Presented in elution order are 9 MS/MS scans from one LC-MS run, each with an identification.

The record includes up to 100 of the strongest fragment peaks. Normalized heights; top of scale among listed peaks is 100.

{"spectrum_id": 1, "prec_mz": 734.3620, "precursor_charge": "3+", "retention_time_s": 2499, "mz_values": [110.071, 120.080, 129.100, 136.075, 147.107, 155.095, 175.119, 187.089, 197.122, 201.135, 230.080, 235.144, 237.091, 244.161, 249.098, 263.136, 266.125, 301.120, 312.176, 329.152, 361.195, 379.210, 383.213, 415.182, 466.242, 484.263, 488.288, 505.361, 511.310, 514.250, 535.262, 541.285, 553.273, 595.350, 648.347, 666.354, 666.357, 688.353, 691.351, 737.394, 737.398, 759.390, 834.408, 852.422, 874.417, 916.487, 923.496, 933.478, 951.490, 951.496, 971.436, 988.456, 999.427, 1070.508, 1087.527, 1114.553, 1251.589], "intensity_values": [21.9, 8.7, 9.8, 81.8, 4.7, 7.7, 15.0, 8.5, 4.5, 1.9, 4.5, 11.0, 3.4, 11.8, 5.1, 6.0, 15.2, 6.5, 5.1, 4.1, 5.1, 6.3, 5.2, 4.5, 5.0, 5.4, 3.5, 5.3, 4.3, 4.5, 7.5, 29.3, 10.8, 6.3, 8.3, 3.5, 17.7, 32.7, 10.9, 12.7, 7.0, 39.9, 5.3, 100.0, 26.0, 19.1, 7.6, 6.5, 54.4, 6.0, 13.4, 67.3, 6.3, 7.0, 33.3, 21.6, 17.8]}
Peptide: HQLSSLADVYVNDAFGTAHR
Confidence: 0.99
Theoretical neutral mass: 2200.0661 Da
What each peak is: H immonium 110.071; F immonium 120.080; Y immonium 136.075; y1 175.119; b2-NH3 249.098; b2 266.125; y2 312.176; b3-H2O 361.195; b3 379.210; y3 383.213; b4 466.242; y4 484.263; b5-H2O 535.262; y5 541.285; b5 553.273; b6-H2O 648.347; b6 666.357; y6 688.353; b7 737.394; y7 759.390; b8-H2O 834.408; b8 852.422; y8 874.417; a9 923.496; b9-H2O 933.478; b9 951.490; y9-NH3 971.436; y9 988.456; y10-NH3 1070.508; y10 1087.527; b10 1114.553

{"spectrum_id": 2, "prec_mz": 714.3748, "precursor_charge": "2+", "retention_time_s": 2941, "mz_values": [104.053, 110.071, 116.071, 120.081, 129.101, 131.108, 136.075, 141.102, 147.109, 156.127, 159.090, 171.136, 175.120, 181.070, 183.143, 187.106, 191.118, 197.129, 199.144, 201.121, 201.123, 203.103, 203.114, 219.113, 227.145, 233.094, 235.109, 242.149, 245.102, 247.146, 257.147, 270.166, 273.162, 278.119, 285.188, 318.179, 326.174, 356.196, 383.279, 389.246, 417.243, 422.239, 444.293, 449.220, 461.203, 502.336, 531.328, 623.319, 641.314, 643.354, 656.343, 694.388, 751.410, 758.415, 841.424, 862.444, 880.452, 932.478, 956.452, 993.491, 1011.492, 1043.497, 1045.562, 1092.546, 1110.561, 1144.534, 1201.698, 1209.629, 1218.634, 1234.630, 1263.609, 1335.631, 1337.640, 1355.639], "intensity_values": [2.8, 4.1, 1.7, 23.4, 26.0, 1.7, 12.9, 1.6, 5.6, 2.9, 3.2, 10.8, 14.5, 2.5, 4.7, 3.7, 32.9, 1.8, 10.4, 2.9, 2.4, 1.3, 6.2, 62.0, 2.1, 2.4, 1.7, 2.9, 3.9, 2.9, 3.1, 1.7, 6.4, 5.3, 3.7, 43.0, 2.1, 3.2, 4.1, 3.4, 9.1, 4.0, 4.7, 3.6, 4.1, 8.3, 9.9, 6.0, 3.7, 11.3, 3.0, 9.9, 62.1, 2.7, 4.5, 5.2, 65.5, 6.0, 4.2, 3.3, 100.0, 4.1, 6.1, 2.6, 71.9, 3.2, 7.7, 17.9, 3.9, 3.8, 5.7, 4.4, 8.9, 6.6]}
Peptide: AFVVMEGYSGLVR
Confidence: 0.99
Theoretical neutral mass: 1426.7279 Da
What each peak is: M immonium 104.053; F immonium 120.081; Y immonium 136.075; y1 175.120; a2 191.118; int. VV 199.144; b2 219.113; int. FV 247.146; b3 318.179; y4 444.293; y5 531.328; y6 694.388; y7 751.410; y8-H2O 862.444; y8 880.452; y9-H2O 993.491; y9 1011.492; y10-H2O 1092.546; y10 1110.561; y11 1209.629

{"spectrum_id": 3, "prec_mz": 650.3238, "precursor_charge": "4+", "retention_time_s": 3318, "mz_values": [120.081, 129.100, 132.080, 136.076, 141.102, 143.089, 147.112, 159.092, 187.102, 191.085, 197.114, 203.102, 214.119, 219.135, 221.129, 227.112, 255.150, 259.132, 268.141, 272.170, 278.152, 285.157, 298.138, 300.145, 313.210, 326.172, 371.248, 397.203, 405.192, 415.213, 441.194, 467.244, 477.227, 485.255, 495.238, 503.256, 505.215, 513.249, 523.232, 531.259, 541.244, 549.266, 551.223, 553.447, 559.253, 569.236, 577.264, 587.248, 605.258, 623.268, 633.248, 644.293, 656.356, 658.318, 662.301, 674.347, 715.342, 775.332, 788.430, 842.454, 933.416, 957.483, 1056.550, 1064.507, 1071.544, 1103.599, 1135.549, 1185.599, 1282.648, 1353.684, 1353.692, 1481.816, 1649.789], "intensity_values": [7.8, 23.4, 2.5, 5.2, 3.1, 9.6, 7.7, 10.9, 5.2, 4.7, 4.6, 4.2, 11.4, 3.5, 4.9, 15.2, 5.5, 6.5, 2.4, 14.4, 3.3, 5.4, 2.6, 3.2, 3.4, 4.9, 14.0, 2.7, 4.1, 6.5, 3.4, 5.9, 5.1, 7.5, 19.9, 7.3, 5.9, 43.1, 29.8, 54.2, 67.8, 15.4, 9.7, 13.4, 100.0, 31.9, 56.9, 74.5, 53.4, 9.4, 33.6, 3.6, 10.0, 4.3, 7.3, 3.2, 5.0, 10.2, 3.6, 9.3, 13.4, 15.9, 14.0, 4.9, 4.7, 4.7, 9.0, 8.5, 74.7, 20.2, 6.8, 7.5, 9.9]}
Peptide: SMKPMSVDGVNVAPEVDSVLQHMK
Confidence: 0.98
Theoretical neutral mass: 2597.2652 Da
What each peak is: y1 147.112; a2 191.085; y2 278.152; y3-H2O 397.203; y3 415.213; b6-H2O 644.293; y5 656.356; b6 662.301; y7 842.454; b9 933.416; y8 957.483; y9 1056.550; y10 1185.599; y11 1282.648; y12 1353.684

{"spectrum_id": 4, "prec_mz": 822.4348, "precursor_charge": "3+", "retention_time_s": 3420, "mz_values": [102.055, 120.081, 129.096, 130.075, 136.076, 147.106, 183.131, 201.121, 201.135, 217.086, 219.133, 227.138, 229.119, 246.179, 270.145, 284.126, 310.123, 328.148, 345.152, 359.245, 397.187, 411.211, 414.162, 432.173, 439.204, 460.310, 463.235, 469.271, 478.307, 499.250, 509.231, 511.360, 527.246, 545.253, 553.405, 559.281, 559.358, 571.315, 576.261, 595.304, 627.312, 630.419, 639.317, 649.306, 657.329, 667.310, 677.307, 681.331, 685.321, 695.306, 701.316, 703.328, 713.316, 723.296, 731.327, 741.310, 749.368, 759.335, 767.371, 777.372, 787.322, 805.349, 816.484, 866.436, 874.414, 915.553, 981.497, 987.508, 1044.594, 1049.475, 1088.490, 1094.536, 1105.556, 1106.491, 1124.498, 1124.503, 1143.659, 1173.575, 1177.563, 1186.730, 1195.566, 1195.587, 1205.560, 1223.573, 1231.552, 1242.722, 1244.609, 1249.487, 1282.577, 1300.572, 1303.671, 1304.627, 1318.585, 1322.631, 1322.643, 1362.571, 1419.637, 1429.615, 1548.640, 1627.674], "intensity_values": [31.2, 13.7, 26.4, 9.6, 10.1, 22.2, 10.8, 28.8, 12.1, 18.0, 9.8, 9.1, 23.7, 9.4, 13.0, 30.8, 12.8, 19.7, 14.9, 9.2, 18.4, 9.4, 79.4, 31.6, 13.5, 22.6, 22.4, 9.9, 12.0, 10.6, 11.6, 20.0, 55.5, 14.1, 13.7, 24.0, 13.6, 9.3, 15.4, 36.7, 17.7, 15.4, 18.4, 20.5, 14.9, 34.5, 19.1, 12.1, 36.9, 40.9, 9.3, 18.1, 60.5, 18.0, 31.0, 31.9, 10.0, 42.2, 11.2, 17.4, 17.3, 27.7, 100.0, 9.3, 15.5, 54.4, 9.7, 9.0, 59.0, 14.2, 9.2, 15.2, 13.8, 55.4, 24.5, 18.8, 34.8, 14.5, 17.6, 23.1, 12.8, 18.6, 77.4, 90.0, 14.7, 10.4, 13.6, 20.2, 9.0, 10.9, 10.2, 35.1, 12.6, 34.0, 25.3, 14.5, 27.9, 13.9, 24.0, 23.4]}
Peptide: EPMVLGHESSGVVVEVGEAVTLVK
Confidence: 0.90
Theoretical neutral mass: 2464.2883 Da
What each peak is: a1 102.055; y2 246.179; b4-H2O 439.204; y4 460.310; b6 627.312; y6 630.419; y8 816.484; y9 915.553; y10 1044.594; b10-H2O 1049.475; b11-H2O 1106.491; b11 1124.503; y11 1143.659; b12-H2O 1205.560; b12 1223.573; y12 1242.722; b13-H2O 1304.627; b13 1322.643

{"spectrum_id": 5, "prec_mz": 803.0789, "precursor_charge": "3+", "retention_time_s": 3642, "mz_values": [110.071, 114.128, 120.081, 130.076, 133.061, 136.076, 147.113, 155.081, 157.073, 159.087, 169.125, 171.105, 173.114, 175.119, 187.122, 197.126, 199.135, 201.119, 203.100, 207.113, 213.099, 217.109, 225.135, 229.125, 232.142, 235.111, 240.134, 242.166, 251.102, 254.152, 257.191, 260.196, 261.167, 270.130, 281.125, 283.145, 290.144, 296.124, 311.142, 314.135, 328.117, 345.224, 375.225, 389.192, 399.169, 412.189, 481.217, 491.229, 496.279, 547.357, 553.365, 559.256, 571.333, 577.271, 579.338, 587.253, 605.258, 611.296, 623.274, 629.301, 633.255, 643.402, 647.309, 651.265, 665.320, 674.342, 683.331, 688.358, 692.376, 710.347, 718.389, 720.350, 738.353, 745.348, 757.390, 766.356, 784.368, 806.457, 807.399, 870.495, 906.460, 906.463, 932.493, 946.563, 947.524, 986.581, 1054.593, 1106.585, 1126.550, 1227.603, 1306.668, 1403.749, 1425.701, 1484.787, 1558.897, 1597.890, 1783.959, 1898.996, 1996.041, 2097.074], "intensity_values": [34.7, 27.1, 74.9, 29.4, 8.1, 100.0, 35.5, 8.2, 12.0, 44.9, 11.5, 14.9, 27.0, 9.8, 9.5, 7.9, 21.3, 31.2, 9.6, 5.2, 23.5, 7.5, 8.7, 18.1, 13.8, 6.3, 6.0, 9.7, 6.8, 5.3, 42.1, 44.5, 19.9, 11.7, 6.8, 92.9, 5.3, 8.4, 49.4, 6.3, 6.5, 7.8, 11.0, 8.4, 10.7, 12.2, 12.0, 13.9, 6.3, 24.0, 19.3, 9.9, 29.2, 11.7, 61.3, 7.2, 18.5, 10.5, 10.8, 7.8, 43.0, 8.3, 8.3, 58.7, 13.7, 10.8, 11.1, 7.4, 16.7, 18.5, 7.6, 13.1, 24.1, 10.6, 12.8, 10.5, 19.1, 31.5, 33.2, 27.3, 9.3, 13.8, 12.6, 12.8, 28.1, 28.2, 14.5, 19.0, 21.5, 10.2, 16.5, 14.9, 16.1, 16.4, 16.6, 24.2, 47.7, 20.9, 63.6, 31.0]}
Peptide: YFTPDWLDETRIPTTPVDLK
Confidence: 0.99
Theoretical neutral mass: 2406.2107 Da
What each peak is: F immonium 120.081; Y immonium 136.076; y1 147.113; y2 260.196; a2 283.145; int. TPD-H2O 296.124; b2 311.142; int. TPD 314.135; y3 375.225; int. PDW 399.169; b3 412.189; b4-H2O 491.229; int. PTTPV 496.279; y8 870.495; y13 1484.787; y14 1597.890; y15 1783.959; y16 1898.996; y17 1996.041; y18 2097.074

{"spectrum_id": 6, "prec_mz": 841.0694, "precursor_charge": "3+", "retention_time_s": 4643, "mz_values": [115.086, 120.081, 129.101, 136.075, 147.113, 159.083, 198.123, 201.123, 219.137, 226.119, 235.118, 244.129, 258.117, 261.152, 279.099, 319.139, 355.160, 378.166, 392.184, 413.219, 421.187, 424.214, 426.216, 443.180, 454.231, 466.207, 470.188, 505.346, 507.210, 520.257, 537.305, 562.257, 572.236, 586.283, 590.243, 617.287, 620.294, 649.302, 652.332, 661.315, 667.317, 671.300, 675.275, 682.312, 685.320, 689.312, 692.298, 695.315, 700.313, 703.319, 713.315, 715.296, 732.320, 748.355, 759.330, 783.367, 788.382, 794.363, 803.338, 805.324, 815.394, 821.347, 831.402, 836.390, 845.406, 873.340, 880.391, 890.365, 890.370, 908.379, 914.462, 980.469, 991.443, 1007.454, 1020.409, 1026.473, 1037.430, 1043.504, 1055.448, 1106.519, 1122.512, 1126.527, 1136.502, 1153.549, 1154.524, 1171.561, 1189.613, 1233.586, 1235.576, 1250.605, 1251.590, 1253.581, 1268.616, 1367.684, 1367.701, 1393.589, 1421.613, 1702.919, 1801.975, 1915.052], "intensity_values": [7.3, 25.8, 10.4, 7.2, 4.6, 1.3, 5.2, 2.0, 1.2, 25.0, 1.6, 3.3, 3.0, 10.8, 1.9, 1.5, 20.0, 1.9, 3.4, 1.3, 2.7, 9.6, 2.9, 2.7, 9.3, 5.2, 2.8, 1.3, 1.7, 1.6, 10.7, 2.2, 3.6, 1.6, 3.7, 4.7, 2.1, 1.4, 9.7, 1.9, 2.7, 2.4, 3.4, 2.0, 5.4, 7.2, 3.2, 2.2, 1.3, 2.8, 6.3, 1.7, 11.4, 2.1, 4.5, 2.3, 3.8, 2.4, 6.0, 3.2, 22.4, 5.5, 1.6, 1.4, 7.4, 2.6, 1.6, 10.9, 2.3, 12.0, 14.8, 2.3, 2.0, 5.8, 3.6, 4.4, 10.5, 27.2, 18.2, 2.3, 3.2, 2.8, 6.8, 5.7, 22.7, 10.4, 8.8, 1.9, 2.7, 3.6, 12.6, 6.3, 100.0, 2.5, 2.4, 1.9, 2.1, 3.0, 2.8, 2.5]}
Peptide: FGFNPEESFVVPQEVYDLYNK
Confidence: 0.99
Theoretical neutral mass: 2520.1849 Da
What each peak is: F immonium 120.081; y1-H2O 129.101; Y immonium 136.075; y1 147.113; int. PQ-CO 198.123; int. PQ 226.119; y2-NH3 244.129; y2 261.152; int. YD 279.099; int. GFN 319.139; int. PQE 355.160; int. VYD 378.166; int. EVY 392.184; y3 424.214; int. PEES 443.180; int. VPQE 454.231; b4 466.207; int. NPEE 470.188; int. EVYD 507.210; y4 537.305; y9^2 586.283; int. PEESF 590.243; y5 652.332; b6-NH3 675.275; int. PEESFV 689.312; b6 692.298; int. PQEVYD 732.320; b7-H2O 803.338; y6 815.394; b7 821.347; b8-H2O 890.370; b8 908.379; y7 914.462; y8-NH3 1026.473; b9-H2O 1037.430; y8 1043.504; b9 1055.448; a10 1126.527; b10-H2O 1136.502; y9-H2O 1153.549; b10 1154.524; y9 1171.561; b11-H2O 1235.576; y10-H2O 1250.605; y10-NH3 1251.590; b11 1253.581; y10 1268.616; y11 1367.684

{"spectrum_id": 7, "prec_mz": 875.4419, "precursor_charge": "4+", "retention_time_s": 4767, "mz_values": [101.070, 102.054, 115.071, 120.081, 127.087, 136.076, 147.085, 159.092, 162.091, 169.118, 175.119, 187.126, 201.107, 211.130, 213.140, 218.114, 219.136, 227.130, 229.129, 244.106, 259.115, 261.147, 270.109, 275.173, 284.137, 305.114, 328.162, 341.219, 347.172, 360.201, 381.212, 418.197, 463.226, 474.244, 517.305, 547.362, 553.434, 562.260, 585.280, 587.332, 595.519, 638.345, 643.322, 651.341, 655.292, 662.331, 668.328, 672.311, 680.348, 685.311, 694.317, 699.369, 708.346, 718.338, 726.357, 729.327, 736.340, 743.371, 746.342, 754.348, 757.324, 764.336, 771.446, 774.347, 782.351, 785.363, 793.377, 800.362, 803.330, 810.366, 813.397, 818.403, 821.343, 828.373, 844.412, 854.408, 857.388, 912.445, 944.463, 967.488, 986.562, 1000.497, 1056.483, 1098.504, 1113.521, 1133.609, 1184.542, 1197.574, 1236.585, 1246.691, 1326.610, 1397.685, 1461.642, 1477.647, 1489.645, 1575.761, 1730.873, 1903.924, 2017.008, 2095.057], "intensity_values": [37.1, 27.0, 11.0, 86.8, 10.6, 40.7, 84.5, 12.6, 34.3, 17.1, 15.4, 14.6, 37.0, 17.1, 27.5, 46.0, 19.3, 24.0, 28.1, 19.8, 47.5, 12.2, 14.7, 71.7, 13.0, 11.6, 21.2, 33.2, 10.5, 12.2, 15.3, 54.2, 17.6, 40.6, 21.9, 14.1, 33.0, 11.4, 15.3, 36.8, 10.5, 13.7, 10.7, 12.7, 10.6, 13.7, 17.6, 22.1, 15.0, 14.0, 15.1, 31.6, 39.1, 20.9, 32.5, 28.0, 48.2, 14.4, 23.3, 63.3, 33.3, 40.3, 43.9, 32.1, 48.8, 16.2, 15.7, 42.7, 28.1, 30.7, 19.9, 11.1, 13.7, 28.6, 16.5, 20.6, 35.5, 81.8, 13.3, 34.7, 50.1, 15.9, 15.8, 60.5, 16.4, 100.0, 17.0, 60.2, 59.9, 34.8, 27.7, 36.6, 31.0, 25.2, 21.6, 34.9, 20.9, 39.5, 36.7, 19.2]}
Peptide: IVQPEATDDEVEAAISDVGGQQIFSQALLNANR
Confidence: 0.90
Theoretical neutral mass: 3497.7274 Da
What each peak is: Q immonium 101.070; F immonium 120.081; y1 175.119; b3 341.219; y3 360.201; y4 474.244; y5 587.332; b6 638.345; y7 771.446; b10 1098.504; y10 1133.609; b11 1197.574; y11 1246.691; b12 1326.610

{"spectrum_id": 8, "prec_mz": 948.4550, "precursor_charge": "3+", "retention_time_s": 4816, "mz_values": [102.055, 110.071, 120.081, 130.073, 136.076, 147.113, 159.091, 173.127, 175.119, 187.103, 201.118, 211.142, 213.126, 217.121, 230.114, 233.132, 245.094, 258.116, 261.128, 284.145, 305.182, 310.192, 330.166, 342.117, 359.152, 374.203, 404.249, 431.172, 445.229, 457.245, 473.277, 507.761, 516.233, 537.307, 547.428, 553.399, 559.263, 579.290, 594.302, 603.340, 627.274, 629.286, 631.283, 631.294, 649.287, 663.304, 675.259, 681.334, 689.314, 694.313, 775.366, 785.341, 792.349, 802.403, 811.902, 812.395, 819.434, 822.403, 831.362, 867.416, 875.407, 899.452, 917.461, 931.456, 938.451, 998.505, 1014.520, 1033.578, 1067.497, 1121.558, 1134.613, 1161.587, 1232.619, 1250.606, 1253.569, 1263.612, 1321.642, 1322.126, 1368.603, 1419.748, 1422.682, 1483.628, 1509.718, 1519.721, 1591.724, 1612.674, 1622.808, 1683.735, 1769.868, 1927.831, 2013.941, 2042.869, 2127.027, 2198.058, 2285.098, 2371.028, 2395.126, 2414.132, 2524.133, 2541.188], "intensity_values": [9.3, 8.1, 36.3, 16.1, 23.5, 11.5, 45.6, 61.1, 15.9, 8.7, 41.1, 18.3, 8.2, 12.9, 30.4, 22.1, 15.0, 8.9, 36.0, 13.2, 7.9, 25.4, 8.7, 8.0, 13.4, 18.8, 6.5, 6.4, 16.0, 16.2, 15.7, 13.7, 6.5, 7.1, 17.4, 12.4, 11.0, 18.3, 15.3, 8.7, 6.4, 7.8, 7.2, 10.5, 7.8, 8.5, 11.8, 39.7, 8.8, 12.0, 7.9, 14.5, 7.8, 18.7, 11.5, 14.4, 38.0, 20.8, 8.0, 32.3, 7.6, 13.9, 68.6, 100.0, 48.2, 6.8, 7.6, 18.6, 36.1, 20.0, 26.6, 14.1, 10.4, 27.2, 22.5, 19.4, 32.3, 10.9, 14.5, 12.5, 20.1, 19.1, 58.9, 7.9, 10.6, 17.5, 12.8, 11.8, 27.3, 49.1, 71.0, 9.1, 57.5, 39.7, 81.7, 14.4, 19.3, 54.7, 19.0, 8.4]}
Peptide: SITQESALDEFLSTAELADKDFAADR
Confidence: 0.99
Theoretical neutral mass: 2842.3509 Da
What each peak is: E immonium 102.055; F immonium 120.081; a2 173.127; y1 175.119; y5 579.290; b6-NH3 629.286; y6 694.313; y15^2 811.902; y7 822.403; y10 1121.558; y11 1250.606; y12 1321.642; y24^2 1322.126; y13 1422.682; y14 1509.718; y15 1622.808; y16 1769.868; y18 2013.941; y19 2127.027; y20 2198.058; y21 2285.098; b22-NH3 2395.126; y22 2414.132
Probable co-eluting peptide: YPIVSIEDPFAEDDWEAWSHFYK/3 at m/z 948.76, with y1 147.113; y3 457.245; b4 473.277; y4 594.302; y5 681.334; y6 867.416; b8 917.461; y7 938.451; b9 1014.520; y8 1067.497; b10 1161.587; b11 1232.619; y9 1253.569; y10 1368.603; y11 1483.628; b14 1591.724; y12 1612.674; y15 1927.831

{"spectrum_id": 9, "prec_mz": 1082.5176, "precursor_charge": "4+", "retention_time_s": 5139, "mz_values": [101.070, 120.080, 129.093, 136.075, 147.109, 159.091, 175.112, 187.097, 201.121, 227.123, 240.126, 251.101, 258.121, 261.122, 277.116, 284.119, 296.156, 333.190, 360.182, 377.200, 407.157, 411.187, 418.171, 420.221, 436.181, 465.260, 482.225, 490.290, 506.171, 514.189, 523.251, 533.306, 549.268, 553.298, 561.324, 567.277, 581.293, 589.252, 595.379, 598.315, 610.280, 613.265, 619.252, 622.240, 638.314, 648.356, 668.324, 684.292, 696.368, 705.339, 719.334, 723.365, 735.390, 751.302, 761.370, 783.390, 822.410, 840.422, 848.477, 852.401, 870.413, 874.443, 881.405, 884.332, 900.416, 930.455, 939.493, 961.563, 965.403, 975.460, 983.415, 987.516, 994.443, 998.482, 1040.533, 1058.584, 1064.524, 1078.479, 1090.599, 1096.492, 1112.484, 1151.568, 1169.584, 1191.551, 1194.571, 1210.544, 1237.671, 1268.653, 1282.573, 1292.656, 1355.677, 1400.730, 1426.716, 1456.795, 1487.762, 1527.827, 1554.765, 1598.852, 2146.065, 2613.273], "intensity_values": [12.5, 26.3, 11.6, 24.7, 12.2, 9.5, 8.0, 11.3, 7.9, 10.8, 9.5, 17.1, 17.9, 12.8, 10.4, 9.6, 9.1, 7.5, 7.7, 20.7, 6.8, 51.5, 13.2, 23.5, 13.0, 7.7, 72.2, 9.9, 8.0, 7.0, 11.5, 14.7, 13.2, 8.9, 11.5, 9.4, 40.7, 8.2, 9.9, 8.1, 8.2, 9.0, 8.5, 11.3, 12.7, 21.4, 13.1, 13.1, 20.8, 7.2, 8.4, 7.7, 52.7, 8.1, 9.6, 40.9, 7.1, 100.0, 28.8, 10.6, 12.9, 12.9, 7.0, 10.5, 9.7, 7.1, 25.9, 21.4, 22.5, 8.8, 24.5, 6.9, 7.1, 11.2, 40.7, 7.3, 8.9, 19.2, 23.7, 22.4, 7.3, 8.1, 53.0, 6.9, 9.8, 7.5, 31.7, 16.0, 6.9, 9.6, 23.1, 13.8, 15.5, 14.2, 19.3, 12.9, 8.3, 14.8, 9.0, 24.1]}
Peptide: DYQNTFDVIITDSSDPEGPAASLFQQSYFELLSSALTEK
Confidence: 0.90
Theoretical neutral mass: 4326.0380 Da
What each peak is: Q immonium 101.070; F immonium 120.080; Y immonium 136.075; a2 251.101; y3-NH3 360.182; y3 377.200; b3 407.157; y4 490.290; int. PEGPAA 523.251; y5 561.324; b5 622.240; y6 648.356; y7 735.390; b6-H2O 751.302; y8 848.477; b7 884.332; y9 961.563; b8-H2O 965.403; b8 983.415; b9-H2O 1078.479; y10 1090.599; b9 1096.492; b10-H2O 1191.551; y11 1237.671; y25-H2O^2 1355.677; y12 1400.730; y13 1487.762; y24 2613.273

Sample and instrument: Protease used: trypsin.